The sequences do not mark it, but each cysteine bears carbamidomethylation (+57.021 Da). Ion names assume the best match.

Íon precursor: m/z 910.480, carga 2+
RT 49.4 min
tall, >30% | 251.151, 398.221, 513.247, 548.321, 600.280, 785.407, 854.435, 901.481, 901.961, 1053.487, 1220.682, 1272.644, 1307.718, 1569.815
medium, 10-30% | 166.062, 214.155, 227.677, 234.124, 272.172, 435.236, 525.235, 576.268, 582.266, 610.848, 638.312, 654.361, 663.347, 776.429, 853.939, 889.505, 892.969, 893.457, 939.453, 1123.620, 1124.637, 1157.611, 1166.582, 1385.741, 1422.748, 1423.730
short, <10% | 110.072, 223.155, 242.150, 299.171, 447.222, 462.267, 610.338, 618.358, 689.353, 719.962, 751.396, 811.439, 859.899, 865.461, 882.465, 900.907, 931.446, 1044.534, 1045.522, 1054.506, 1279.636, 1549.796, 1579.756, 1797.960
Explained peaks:
| m/z | ion |
|---|---|
| 272.172 | y2 |
| 435.236 | y3 |
| 548.321 | y4 |
| 663.347 | y5 |
| 776.429 | y6 |
| 889.505 | y7 |
| 1123.620 | y9 |
| 1220.682 | y10 |
| 610.848 | y10++ |
| 1307.718 | y11 |
| 654.361 | y11++ |
| 1422.748 | y12 |
| 1569.815 | y13 |
| 785.407 | y13++ |
| 853.939 | y14++ |
| 251.151 | b2 |
| 398.221 | b3 |
| 513.247 | b4 |
| 600.280 | b5 |
| 931.446 | b8 |
| 1044.534 | b9 |
| 1157.611 | b10 |
| 1272.644 | b11 |
| 1385.741 | b12 |
| 582.266 | b5-H2O |
| 223.155 | a2 |
| 901.481 | parent-H2O++ |
| 901.961 | parent-NH3++ |
| 110.072 | imm(H) |
| 854.435 | y14++ isotope |
Suggested sequence: LHFDSPPHLLDIYPR (0.99)
PTMs: none
Chemical formula: C86H126N22O22
Calculated mass: 1818.9417 Da
Cleavages seen: 12 of 14
Organism: Homo sapiens
Observed mass: 1818.945 Da
Order taken from the database: P7-H8, P14-R15

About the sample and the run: Sample: Homo sapiens. Digested with trypsin. Dissociation method: HCD.